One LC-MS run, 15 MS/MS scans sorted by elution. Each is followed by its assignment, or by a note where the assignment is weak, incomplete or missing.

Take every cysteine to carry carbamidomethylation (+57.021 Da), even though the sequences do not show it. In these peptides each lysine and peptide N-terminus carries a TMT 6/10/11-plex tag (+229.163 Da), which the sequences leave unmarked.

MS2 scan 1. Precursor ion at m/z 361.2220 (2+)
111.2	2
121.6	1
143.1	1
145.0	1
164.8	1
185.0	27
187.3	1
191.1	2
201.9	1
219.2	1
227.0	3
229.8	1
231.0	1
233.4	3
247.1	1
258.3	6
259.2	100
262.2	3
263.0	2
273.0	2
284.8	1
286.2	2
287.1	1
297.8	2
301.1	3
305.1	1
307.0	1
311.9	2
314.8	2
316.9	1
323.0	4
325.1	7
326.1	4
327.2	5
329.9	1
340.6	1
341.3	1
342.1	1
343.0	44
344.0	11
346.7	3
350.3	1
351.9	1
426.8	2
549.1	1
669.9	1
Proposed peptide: unidentified

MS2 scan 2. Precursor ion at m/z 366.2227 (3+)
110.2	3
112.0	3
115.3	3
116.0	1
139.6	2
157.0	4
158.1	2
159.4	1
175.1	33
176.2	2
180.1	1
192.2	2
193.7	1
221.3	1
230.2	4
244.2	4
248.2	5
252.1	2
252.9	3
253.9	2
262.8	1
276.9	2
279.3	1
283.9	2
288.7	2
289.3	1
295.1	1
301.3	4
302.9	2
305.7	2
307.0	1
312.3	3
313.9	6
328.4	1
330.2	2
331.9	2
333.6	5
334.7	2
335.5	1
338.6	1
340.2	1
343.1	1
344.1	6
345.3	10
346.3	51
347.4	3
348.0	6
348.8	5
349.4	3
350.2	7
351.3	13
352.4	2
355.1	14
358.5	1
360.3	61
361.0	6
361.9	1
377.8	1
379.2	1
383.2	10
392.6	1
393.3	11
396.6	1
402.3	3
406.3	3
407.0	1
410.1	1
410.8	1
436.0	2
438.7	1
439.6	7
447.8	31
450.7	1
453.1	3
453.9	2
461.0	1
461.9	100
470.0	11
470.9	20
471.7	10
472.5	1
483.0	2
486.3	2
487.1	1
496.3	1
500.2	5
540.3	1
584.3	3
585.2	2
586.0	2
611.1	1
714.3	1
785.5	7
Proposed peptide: RTNLAHR - 75%
Assigned peaks: 110.2 Imm-H, 175.1 y1+, 312.3 y2+, 360.3 precursor-H2O+++, 383.2 y3+, 393.3 b5++, 461.9 b6++, 584.3 b3-NH3+, 785.5 b5+

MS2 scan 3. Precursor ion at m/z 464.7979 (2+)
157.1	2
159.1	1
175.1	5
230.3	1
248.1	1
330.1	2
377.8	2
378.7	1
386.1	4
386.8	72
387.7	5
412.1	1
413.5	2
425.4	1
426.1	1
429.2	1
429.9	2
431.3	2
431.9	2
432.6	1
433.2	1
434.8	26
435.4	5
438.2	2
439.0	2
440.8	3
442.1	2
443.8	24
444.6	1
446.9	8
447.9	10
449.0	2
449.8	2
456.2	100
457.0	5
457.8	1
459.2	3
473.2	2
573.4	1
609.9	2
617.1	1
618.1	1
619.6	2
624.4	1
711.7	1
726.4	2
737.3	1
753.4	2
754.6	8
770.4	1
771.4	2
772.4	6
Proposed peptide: unidentified

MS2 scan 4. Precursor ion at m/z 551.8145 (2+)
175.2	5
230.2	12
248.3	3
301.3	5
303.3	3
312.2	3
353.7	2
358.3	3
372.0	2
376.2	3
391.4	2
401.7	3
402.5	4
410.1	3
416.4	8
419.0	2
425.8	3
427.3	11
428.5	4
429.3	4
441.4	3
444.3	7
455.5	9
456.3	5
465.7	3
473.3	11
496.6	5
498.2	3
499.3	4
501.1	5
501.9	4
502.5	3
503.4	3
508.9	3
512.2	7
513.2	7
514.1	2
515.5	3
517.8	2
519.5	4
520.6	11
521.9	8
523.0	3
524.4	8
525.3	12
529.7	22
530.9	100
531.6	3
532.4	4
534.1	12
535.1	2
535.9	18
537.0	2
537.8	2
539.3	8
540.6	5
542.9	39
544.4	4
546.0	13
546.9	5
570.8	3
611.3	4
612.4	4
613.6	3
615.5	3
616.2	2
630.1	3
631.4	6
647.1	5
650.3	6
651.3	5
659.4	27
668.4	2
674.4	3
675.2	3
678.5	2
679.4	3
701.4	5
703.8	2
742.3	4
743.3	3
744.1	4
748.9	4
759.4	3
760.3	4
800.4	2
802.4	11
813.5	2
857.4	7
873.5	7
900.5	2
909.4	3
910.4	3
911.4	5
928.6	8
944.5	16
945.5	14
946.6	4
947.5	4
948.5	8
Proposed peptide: ATAWPTAR - 80%
Assigned peaks: 175.2 y1+, 301.3 b1+, 427.3 y4-NH3+, 428.5 y4-NH3+ 13C, 444.3 y4+, 473.3 b3+, 542.9 precursor-H2O++, 659.4 b4+, 701.4 y6+, 802.4 y7+, 857.4 b6+, 928.6 b7+

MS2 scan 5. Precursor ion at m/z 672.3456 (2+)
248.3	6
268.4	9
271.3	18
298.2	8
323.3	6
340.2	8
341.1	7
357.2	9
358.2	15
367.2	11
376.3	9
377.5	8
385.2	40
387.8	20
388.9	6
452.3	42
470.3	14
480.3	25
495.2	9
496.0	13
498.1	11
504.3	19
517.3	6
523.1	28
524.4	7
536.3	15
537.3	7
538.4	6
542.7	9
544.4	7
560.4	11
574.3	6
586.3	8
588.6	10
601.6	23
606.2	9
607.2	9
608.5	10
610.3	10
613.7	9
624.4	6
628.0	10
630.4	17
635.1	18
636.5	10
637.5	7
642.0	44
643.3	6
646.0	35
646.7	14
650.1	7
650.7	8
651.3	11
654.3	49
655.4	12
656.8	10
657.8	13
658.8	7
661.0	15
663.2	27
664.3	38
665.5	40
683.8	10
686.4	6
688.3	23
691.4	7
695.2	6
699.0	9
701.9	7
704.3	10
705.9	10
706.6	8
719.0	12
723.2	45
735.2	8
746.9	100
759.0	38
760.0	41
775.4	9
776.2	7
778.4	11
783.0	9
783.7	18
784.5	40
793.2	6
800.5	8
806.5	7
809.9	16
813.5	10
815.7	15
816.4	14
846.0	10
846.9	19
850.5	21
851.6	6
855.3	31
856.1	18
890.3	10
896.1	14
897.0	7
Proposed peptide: unidentified

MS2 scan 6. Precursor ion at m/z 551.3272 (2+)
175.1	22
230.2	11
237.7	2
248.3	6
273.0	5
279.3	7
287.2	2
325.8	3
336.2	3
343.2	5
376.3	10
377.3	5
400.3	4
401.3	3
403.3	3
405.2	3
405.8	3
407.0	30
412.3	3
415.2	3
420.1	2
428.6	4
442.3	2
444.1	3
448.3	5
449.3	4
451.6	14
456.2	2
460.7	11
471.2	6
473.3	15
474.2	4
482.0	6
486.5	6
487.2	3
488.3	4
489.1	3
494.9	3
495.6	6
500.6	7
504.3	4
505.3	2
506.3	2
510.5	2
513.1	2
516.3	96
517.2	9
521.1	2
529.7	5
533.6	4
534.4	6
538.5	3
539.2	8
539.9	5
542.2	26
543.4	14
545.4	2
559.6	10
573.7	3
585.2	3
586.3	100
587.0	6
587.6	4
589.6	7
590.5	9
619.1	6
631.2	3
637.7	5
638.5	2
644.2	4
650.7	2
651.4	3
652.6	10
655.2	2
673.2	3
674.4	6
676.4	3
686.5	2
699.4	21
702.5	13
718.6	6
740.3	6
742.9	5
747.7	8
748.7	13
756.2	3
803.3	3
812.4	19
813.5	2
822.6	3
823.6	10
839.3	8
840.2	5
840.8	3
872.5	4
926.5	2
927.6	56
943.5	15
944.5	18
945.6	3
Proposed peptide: GLADLIDR - 90%
Formula: C45[13C]4H85N12[15N]O15; Theoretical neutral mass: 1100.6393 Da; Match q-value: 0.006
Assigned peaks: 175.1 y1+, 287.2 b1+, 400.3 b2+, 403.3 y3+, 471.2 b3+, 516.3 y4+, 517.2 y4+ 13C, 542.2 precursor-H2O++, 586.3 b4+, 631.2 y5+, 699.4 b5+, 702.5 y6+, 812.4 b6+, 813.5 b6+ 13C, 927.6 b7+

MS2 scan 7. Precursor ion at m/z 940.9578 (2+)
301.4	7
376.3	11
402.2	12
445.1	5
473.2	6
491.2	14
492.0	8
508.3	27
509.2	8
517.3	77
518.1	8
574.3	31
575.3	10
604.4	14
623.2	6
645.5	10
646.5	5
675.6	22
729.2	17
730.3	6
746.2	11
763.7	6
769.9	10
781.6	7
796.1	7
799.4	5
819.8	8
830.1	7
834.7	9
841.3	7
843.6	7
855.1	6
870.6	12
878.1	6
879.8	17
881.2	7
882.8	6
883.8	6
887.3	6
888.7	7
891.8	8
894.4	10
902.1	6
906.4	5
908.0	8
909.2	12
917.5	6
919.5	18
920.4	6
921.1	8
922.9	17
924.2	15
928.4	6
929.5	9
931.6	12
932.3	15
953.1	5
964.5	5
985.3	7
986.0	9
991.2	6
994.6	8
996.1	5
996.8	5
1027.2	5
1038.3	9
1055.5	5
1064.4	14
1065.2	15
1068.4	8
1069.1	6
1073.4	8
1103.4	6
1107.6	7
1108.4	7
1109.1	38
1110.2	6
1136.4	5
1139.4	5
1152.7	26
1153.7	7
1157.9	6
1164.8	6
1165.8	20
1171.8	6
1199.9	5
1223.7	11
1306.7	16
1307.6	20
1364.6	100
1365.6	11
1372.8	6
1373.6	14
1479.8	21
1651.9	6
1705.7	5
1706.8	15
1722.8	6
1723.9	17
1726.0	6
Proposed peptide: ATDPDVGSIFTEEDR - 80%
Assigned peaks: 402.2 b2+, 517.3 b3+, 518.1 b3+ 13C, 729.2 b5+, 730.3 b5+ 13C, 909.2 y7+, 1152.7 y10+, 1153.7 y10+ 13C, 1364.6 y12+, 1365.6 y12+ 13C, 1479.8 y13+, 1706.8 b14+

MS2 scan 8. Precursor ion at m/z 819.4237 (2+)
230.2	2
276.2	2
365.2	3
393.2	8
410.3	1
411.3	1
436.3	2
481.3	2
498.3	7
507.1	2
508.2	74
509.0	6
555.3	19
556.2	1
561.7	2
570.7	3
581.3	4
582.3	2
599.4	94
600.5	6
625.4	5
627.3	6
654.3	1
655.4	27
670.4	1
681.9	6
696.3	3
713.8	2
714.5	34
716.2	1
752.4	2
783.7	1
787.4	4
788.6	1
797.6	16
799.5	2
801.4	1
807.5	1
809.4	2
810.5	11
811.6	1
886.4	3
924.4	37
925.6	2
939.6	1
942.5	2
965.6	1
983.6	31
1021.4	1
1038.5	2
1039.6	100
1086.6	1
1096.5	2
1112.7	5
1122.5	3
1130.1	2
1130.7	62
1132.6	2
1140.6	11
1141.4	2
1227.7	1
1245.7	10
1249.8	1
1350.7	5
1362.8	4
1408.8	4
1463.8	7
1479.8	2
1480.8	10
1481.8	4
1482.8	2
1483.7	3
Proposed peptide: DYFPGVTDPELR - 30% or YDFPGVTDPELR - 15%
Assigned peaks for the first candidate: 508.2 b2+, 509.0 b2+ 13C, 627.3 a3+, 655.4 b3+, 809.4 b5+, 810.5 precursor-H2O++, 983.6 y9+, 1112.7 y10-H2O+, 1130.7 y10+, 1350.7 b10+, 1463.8 b11+

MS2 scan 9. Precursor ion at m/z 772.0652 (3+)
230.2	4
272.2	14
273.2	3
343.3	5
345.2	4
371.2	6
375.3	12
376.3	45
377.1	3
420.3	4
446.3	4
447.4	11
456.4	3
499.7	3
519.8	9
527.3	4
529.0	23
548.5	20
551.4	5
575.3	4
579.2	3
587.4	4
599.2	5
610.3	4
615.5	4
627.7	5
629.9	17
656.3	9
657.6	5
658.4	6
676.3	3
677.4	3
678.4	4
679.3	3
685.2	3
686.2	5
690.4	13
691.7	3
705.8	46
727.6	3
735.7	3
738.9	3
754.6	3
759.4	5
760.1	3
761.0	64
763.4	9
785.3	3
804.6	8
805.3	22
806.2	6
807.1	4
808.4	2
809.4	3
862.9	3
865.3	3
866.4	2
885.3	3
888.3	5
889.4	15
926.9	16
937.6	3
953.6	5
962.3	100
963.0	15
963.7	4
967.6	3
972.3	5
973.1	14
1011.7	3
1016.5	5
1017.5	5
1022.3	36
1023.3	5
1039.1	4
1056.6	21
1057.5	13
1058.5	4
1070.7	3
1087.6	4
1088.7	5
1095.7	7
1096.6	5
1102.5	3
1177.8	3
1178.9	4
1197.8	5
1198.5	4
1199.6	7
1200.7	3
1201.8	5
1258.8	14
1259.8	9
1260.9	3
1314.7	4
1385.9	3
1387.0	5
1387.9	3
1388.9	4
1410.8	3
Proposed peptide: LGYIYQAGYPAEGMEAVPR - 90%
Formula: C103[13C]4H161N24[15N]O30S; Theoretical neutral mass: 2313.1666 Da; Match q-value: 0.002
Assigned peaks: 272.2 y2+, 343.3 b1+, 371.2 y3+, 519.8 y10-H2O++ or b7++, 529.0 y10++, 548.5 b8++, 629.9 b9++ or y12-H2O++, 759.4 y7+, 967.6 b6+, 1022.3 b17++, 1056.6 y10+, 1057.5 y10+ 13C, 1095.7 b8+, 1096.6 b8+ 13C, 1258.8 b9+, 1259.8 b9+ 13C

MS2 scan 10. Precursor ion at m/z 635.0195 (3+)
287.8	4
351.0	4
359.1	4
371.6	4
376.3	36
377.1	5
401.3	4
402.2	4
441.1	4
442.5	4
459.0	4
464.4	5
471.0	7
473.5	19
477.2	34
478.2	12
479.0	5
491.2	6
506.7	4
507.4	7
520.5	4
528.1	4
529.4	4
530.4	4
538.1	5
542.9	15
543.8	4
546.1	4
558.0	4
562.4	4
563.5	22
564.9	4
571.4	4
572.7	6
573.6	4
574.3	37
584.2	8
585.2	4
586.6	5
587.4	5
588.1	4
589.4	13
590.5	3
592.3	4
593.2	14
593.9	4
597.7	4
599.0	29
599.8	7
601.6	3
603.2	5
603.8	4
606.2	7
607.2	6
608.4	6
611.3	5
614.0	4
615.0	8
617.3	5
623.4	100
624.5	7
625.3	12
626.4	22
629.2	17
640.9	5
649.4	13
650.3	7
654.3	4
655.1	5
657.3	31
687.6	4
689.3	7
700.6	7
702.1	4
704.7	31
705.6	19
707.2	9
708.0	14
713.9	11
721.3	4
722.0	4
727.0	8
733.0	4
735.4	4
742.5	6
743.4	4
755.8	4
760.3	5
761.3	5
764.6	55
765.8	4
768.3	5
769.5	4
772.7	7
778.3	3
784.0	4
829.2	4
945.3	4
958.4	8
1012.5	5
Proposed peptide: DPAAALDELATETK - 99%
Formula: C77[13C]8H141N17[15N]2O29; Theoretical neutral mass: 1902.0352 Da; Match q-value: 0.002
Assigned peaks: 376.3 y1+, 377.1 y1+ 13C, 477.2 y2+, 478.2 y2+ 13C, 563.5 b9++, 584.2 b4+, 599.0 b10++, 625.3 y9++, 629.2 precursor-H2O+++, 649.4 b11++, 704.7 b12-H2O++, 707.2 y4+, 713.9 b12++, 764.6 b13++, 768.3 b6+, 1012.5 b8+

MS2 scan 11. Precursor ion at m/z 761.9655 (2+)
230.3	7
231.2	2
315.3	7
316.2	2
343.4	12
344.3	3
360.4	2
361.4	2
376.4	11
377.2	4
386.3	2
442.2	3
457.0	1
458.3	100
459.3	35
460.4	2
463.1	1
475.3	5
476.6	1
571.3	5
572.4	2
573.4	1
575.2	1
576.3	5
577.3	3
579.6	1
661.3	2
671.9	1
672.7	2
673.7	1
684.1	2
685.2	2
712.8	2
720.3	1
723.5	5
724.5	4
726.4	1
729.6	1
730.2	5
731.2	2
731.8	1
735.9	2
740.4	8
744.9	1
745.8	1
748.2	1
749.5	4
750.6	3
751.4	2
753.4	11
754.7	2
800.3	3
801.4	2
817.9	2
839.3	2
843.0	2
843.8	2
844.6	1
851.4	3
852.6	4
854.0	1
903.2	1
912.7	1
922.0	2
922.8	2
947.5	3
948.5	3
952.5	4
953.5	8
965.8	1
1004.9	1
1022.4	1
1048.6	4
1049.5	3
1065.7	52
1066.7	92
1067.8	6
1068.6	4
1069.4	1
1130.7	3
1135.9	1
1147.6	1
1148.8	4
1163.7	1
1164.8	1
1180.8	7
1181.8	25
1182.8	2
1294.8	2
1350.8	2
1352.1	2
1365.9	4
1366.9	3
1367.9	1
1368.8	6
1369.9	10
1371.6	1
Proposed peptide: unidentified

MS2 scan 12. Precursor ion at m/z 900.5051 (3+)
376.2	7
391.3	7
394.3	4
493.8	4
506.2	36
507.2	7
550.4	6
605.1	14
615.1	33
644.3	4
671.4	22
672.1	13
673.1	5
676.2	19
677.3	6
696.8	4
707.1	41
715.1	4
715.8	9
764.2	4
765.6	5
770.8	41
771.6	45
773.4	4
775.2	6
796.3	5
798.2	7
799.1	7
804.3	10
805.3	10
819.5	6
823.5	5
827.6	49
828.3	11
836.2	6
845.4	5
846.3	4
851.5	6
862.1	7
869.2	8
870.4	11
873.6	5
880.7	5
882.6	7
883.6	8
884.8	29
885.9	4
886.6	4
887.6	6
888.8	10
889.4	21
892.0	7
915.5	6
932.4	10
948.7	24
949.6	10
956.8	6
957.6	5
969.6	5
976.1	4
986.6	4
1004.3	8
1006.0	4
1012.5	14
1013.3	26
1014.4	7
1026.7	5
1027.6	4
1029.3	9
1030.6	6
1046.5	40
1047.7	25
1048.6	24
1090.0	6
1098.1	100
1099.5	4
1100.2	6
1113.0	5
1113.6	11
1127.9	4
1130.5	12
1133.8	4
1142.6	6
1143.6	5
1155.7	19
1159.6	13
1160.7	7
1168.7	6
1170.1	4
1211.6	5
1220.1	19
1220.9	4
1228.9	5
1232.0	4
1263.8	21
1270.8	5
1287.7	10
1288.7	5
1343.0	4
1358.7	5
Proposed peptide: not identified

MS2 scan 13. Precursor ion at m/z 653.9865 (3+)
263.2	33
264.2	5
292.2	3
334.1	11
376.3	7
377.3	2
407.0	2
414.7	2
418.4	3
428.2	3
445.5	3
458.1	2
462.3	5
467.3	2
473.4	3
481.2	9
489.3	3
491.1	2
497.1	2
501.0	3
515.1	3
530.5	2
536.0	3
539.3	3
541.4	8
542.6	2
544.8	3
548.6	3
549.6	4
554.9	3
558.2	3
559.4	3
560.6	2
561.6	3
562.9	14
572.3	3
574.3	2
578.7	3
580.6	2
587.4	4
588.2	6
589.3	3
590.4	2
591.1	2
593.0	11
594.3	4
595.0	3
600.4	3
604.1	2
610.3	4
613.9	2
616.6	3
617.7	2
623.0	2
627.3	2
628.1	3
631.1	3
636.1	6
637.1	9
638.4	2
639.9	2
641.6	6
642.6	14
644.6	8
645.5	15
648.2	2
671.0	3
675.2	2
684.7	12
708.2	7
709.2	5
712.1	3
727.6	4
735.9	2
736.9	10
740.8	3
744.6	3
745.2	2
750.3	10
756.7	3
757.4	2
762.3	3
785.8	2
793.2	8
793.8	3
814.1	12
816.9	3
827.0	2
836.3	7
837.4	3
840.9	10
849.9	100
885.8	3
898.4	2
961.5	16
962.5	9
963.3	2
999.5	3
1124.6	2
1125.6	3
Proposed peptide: unassigned

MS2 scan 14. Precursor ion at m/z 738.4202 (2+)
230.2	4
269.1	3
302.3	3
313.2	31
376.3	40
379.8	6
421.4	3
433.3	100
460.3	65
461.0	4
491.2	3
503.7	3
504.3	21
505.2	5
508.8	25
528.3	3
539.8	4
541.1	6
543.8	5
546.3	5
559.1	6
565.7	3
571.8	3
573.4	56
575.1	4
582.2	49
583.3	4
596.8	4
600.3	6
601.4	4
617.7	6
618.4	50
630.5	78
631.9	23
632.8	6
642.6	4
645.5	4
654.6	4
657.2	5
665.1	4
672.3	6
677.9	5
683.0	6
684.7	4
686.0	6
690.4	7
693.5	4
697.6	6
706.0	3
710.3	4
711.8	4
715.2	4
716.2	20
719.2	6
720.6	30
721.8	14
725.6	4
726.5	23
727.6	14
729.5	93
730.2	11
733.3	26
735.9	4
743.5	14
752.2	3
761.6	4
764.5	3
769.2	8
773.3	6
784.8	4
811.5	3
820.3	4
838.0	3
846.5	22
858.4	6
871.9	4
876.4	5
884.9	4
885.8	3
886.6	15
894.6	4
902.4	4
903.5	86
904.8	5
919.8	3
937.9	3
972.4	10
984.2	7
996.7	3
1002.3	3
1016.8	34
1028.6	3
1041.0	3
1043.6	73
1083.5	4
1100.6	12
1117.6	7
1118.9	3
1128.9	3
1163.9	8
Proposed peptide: no confident match

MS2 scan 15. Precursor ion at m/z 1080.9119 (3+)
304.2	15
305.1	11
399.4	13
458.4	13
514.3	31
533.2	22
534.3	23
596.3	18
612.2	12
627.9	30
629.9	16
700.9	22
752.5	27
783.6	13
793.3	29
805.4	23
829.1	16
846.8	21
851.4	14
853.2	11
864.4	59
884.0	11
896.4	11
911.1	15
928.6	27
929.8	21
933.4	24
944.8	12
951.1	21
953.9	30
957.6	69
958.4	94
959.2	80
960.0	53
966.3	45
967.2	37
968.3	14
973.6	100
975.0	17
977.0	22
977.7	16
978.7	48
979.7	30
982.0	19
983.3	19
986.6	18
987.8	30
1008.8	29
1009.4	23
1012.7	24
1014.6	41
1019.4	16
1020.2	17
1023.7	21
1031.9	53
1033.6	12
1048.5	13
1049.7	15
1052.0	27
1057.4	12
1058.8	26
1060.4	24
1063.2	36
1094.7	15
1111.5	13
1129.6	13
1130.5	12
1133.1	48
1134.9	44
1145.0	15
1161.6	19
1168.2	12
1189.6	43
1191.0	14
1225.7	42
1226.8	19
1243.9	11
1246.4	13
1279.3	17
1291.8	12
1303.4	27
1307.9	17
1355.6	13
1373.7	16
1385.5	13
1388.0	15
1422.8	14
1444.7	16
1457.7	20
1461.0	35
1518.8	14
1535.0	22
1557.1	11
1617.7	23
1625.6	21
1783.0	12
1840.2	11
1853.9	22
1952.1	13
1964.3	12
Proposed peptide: IVMAQGGAPPSADQALTLEALLAM(ox)LTQER - 85%
Formula: C137[13C]4H239N36[15N]O45S2; Theoretical neutral mass: 3239.7097 Da; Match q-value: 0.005
Assigned peaks: 304.2 y2+, 533.2 y4+, 793.3 y6+, 864.4 y7+, 957.6 b8+, 966.3 y17++, 977.7 y8+, 1031.9 b19-H2O++, 1161.6 y10+, 1189.6 b22++, 1291.8 b12-H2O+, 1617.7 y14+

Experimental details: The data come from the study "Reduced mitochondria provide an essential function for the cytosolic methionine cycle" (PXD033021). The sample under study is from Paratrimastix pyriformis. Sample conditions: material: cells; tmt channels: differential centrifugation subcellular fractions (LOPIT). Proteolysis was carried out with trypsin. Mass spectrometer Orbitrap Fusion, fragmentation CID. MS2 resolution: low (0.5 m/z tolerance).